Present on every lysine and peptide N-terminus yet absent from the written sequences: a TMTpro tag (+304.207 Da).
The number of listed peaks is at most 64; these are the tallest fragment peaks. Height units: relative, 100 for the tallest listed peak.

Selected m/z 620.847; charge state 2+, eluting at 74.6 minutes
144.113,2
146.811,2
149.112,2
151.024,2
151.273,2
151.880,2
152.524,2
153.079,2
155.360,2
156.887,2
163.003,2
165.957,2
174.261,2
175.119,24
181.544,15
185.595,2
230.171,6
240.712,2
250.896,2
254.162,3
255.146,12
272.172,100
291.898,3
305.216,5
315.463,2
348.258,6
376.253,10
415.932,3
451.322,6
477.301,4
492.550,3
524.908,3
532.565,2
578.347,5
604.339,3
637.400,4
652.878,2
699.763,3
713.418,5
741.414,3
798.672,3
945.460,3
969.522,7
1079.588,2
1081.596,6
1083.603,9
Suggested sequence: ATTYIDPR (prob. 0.98)
PTMs: only the fixed ones | Chemical formula: C49[13C]7H90N12[15N]2O17 | Cleavages seen: 6 of 7 | Source protein: E3 ubiquitin-protein ligase Itchy (Itch, Q8C863) | Protein positions: 464-471 | Species: Mus musculus | Measured neutral mass: 1239.679 Da | Order taken from the database: I5-D6
Fragment annotation: {"y2": 272.17, "y1": 175.12, "y2-NH3": 255.15, "b1": 376.25, "b6": 969.52, "a1": 348.26, "b3": 578.35, "tag ion": 305.22, "a4": 713.42, "b2": 477.30, "b4": 741.41, "y2-H2O": 254.16}

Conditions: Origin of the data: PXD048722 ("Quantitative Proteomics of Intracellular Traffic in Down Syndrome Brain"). Species sampled: Mus musculus. The sample: strain: Ts65Dn x B6C3F1 offspring; material: cerebral cortex synaptic fraction; extract: Triton-insoluble synaptic fraction. Enzyme: trypsin. MS/MS acquired on Orbitrap Fusion.